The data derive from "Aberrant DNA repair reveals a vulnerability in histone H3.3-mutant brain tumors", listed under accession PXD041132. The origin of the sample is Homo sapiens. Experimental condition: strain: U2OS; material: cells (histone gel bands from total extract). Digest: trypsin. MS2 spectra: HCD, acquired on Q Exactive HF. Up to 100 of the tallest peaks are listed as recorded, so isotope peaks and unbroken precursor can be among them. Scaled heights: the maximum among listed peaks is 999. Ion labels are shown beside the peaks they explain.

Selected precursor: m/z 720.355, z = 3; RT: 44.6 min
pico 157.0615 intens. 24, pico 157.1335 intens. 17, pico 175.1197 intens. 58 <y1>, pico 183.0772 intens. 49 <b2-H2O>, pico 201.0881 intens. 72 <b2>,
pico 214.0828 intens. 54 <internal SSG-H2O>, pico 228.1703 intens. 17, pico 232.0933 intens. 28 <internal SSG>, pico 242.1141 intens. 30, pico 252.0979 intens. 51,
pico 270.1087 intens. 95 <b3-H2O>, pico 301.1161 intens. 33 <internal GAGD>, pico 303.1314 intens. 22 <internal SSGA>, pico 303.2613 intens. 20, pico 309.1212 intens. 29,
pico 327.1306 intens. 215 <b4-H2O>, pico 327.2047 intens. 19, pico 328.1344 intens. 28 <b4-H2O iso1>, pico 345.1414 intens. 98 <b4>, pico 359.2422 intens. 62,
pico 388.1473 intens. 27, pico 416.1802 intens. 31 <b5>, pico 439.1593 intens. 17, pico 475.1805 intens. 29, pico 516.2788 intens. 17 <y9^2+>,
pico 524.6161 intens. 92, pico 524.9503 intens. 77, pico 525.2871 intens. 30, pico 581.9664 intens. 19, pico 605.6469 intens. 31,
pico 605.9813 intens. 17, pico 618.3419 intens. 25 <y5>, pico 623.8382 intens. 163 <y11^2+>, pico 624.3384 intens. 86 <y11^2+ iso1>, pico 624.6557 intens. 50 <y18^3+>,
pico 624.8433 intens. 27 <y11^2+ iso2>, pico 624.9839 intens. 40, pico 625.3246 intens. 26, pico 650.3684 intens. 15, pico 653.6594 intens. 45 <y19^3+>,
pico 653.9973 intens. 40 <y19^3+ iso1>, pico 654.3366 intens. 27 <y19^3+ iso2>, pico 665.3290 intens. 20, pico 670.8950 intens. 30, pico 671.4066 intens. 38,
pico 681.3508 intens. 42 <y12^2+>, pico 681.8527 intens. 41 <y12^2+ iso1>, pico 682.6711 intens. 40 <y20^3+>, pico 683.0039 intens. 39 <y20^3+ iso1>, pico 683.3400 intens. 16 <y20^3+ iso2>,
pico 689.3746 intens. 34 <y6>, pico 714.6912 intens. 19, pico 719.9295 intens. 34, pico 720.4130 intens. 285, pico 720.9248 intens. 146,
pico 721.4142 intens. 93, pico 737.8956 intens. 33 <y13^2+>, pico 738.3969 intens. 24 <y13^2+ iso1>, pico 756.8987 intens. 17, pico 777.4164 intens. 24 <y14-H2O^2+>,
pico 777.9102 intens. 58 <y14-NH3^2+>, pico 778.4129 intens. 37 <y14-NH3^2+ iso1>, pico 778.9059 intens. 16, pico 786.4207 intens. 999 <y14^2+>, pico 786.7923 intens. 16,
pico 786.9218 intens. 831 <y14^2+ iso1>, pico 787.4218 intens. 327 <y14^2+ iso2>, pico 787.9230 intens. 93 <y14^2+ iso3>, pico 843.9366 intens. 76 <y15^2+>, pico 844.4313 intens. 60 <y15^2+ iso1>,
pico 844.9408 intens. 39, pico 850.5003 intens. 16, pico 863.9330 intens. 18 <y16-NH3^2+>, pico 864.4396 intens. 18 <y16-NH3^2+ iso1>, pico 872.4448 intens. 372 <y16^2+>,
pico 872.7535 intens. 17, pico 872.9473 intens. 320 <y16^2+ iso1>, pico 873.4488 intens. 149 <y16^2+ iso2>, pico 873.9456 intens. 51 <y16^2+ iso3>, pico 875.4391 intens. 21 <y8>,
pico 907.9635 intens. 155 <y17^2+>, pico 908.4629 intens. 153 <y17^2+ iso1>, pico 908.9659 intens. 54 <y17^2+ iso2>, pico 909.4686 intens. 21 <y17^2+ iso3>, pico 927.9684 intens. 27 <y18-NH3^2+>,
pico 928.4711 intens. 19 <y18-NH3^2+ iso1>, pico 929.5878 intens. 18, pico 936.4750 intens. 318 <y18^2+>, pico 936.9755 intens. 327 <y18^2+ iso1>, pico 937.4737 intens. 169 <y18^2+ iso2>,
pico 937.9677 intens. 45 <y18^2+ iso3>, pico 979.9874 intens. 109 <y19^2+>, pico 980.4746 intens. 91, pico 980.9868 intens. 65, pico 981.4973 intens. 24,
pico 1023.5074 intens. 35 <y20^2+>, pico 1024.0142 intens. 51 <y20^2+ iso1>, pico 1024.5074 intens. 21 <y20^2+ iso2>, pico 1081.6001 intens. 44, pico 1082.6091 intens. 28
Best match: (+42.01)-ASSGAGDPLDSKRGEAPFAQR
Confidence: confident, 99%
Molecular formula: C90H143N29O33 | Monoisotopic mass: 2158.0403 Da | Bond coverage: 15 of 20 | Source protein: Cytochrome c oxidase assembly factor 3 homolog, mitochondrial (COA3, Q9Y2R0) | Protein positions: 2-22 | Neutral mass: 2158.043 Da